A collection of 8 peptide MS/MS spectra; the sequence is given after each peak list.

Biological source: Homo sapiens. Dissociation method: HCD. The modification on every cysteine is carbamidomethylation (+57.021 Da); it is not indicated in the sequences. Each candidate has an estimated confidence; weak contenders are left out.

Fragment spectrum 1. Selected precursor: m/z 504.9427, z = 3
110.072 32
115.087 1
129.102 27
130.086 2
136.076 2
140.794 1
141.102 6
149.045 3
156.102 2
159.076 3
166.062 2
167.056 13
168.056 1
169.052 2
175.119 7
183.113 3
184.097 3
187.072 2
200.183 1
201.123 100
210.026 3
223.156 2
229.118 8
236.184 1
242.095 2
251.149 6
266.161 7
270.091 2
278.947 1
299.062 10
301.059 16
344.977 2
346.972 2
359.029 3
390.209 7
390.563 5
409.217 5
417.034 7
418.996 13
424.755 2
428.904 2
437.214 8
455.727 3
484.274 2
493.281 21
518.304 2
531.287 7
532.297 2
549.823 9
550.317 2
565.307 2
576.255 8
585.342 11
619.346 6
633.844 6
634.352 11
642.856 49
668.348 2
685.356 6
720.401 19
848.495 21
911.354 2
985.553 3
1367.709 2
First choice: DLN(deam)ALHKTTKSQR
Assignment confidence: 0.99
Competing matches: nothing close
Assigned peaks:
- a2, 201.123
- y11++, 642.856
- imm(H), 110.072
- y8++, 493.281
- y7, 848.495
- y6, 720.401
- y10++, 585.342
- y9++, 549.823
- N(deam)ALH internal, 437.214
- b2, 229.118
- y1, 175.119
- HK internal, 266.161
- y3, 390.209
- y5, 619.346
- y11-H2O++, 633.844
- LH internal, 251.149
- y10+++, 390.563
- N(deam)A-CO internal, 159.076
- y8, 985.553
- y11+++, 428.904
- y4, 518.304
- y7++, 424.755
- y8-H2O++, 484.274
- N(deam)A internal, 187.072
- LH-CO internal, 223.156

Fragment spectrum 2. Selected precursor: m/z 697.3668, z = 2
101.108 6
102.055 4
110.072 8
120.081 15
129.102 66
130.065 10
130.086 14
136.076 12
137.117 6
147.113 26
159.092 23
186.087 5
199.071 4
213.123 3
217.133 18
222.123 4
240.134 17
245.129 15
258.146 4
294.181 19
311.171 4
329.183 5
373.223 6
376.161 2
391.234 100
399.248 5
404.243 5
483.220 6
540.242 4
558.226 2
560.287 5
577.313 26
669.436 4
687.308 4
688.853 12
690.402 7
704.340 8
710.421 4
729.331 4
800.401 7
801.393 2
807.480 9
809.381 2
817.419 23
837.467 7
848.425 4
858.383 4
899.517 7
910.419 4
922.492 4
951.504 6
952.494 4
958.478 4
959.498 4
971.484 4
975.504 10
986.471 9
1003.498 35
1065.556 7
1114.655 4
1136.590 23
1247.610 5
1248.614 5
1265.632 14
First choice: KEANNFLWPFK
Assignment confidence: 0.99
Competing matches: nothing close
Assigned peaks:
- y3, 391.234
- y1-H2O, 129.102
- b8, 1003.498
- y1, 147.113
- y4, 577.313
- imm(W), 159.092
- y9, 1136.590
- b7, 817.419
- y2, 294.181
- PF-CO internal, 217.133
- b2-H2O, 240.134
- imm(F), 120.081
- PF internal, 245.129
- y10, 1265.632
- y1-NH3, 130.086
- precursor-NH3++, 688.853
- a8, 975.504
- b8-NH3, 986.471
- b6, 704.340
- y8, 1065.556
- b7-NH3, 800.401
- y6, 837.467
- y5, 690.402
- a1, 101.108
- y3-H2O, 373.223
- y7, 951.504
- AN internal, 186.087
- y10-NH3, 1248.614
- y4-NH3, 560.287
- b3, 329.183
- b10, 1247.610
- b2, 258.146
- b6-NH3, 687.308
- b5-NH3, 540.242
- b3-H2O, 311.171
- imm(E), 102.055
- NNF internal, 376.161

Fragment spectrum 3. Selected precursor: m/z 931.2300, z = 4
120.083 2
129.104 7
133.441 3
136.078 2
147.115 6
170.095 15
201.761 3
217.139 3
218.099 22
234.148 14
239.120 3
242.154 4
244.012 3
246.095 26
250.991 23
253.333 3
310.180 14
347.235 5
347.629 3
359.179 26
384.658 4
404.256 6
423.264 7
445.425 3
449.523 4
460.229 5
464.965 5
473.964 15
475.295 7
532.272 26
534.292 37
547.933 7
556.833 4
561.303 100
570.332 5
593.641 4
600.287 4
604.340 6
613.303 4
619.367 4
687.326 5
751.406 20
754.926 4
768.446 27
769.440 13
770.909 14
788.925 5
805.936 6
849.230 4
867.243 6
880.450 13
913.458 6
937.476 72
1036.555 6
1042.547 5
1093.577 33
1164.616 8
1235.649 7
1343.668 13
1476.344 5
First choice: HRDFIKNM(ox)ITGTSQADCAVLIVAAGVGEFEAGISK
Assignment confidence: 0.90
Competing matches: nothing close
Assigned peaks:
- y9, 937.476
- y11, 1093.577
- y7, 751.406
- y2, 234.148
- y8, 880.450
- y12, 1164.616
- y5, 475.295
- y1-H2O, 129.104
- y13, 1235.649
- y10, 1036.555
- y4, 404.256
- y6, 604.340
- y1, 147.115
- y9-H2O++, 460.229
- y3, 347.235
- VAA internal, 242.154
- imm(F), 120.083

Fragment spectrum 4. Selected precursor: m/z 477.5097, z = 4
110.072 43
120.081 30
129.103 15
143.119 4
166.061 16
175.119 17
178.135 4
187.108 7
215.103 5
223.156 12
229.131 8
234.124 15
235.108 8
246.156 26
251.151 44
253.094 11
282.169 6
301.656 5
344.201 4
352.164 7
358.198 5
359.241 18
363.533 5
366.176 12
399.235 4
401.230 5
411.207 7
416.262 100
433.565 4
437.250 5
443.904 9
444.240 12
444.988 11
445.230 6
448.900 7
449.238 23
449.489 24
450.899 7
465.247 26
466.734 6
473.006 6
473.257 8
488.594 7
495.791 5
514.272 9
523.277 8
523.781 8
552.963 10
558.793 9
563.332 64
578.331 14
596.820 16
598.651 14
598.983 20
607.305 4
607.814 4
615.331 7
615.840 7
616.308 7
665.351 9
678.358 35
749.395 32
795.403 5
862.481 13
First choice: LVTENNVM(ox)KIADFGLAR
Assignment confidence: 0.99
Competing matches: nothing close
Assigned peaks:
- y4, 416.262
- y5, 563.332
- y6, 678.358
- y7, 749.395
- imm(F), 120.081
- y2, 246.156
- y16++++ 13C, 449.489
- y16++++, 449.238
- y16+++ 13C, 598.983
- y3, 359.241
- y1, 175.119
- y16+++, 598.651
- y8, 862.481
- b9-H2O++, 514.272
- precursor-H2O++++ 13C, 473.257
- b9++ 13C, 523.781
- b9++, 523.277
- y2-NH3, 229.131
- b11++, 615.331
- y5++, 282.169
- precursor-H2O++++, 473.006
- y9++, 495.791
- y4-NH3, 399.235

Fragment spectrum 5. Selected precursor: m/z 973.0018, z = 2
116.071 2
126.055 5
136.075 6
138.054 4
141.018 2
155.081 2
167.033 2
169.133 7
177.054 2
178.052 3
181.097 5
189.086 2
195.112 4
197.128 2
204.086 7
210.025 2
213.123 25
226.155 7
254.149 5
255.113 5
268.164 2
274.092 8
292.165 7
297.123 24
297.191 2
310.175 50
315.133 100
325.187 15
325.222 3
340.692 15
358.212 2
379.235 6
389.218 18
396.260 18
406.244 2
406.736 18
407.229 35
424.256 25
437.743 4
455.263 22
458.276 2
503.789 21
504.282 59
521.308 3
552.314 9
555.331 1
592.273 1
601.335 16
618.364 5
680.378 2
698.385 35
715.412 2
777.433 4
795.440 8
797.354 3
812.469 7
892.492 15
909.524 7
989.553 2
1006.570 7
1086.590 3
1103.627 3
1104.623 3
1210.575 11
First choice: QSKQQQMPPPPPPPPPPP
Assignment confidence: 0.85
Competing matches: anything else [0.15]
Assigned peaks:
- y5, 504.282
- y3, 310.175
- y4, 407.229
- y7, 698.385
- y2, 213.123
- y4-H2O, 389.218
- y6, 601.335
- y9, 892.492
- y8, 795.440
- y3-H2O, 292.165
- y2-H2O, 195.112
- y11, 1086.590
- y1, 116.071
- y10, 989.553

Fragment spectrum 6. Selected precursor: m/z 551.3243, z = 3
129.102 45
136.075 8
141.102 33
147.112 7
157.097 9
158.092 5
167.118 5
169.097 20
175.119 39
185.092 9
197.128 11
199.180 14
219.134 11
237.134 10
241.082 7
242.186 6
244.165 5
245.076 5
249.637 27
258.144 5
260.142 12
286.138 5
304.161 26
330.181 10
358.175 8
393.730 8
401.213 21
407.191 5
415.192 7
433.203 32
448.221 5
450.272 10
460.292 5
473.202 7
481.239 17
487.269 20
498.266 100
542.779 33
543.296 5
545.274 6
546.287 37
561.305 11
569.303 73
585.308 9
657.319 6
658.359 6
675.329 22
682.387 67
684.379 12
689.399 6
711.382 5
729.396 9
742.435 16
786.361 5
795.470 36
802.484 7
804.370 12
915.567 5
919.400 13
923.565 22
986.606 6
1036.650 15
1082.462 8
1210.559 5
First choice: APSTMKIKIIAPPER
Assignment confidence: 0.99
Competing matches: nothing close
Assigned peaks:
- y4, 498.266
- y5, 569.303
- y6, 682.387
- y1, 175.119
- y7, 795.470
- a2, 141.102
- y4++, 249.637
- y2, 304.161
- y8, 923.565
- y3, 401.213
- b2, 169.097
- y4-NH3, 481.239
- y13++, 742.435
- y9, 1036.650
- MK internal, 260.142
- PS-CO internal, 157.097
- PS internal, 185.092
- b7, 729.396
- PSTMK internal, 545.274
- PSTMKI internal, 658.359
- KI internal, 242.186
- STMK internal, 448.221
- y1-NH3, 158.092
- b7-H2O, 711.382
- PST internal, 286.138

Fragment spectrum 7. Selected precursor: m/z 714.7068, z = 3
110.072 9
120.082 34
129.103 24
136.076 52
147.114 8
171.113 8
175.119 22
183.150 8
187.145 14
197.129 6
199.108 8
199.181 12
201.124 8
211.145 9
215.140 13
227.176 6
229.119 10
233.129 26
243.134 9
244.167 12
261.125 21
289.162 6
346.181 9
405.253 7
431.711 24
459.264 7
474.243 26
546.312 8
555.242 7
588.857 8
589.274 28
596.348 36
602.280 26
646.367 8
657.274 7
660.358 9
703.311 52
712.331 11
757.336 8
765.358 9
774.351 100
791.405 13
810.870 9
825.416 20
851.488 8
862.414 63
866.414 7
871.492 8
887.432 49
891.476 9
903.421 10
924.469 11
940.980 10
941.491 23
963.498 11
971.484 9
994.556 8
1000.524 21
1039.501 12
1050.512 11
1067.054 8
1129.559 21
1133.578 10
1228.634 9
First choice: (ac)-VGVFQQGRVEILANDQGNR
Assignment confidence: 0.99
Competing matches: nothing close
Assigned peaks:
- y7, 774.351
- y6, 703.311
- y8, 887.432
- imm(F), 120.082
- y5, 589.274
- y4, 474.243
- y1, 175.119
- y10, 1129.559
- y9, 1000.524
- y17-H2O++, 963.498
- y3, 346.181
- y11, 1228.634
- b2, 199.108
- y7-NH3, 757.336
- a2, 171.113
- y2, 289.162

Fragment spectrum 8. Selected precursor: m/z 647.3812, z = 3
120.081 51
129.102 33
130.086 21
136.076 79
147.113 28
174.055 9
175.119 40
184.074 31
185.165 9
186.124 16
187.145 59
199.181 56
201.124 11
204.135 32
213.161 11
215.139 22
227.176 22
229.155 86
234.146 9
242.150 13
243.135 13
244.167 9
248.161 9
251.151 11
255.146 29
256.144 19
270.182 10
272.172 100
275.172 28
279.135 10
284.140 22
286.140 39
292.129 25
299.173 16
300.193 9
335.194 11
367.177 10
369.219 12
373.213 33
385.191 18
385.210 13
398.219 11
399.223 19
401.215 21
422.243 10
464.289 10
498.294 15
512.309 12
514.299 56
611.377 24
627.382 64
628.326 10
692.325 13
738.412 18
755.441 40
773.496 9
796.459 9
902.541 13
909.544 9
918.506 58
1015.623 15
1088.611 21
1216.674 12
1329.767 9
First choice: LLDGLVLQGLYQLLEPR
Assignment confidence: 0.99
Competing matches: nothing close
Assigned peaks:
- y2, 272.172
- imm(Y), 136.076
- y5, 627.382
- y7, 918.506
- a2, 199.181
- y4, 514.299
- y1, 175.119
- y6, 755.441
- LDG internal, 286.140
- y2-NH3, 255.146
- YQ internal, 292.129
- b6, 611.377
- LE-CO internal, 215.139
- b2, 227.176
- y3, 401.215
- y9, 1088.611
- b4, 399.223
- y6-NH3, 738.412
- LQG internal, 299.173
- DGLV internal, 385.210
- LQ internal, 242.150
- LE internal, 243.135
- b5, 512.309
- y6-H2O++, 369.219
- y10, 1216.674
- LV internal, 213.161
- GLV internal, 270.182
- b9, 909.544
- LV-CO internal, 185.165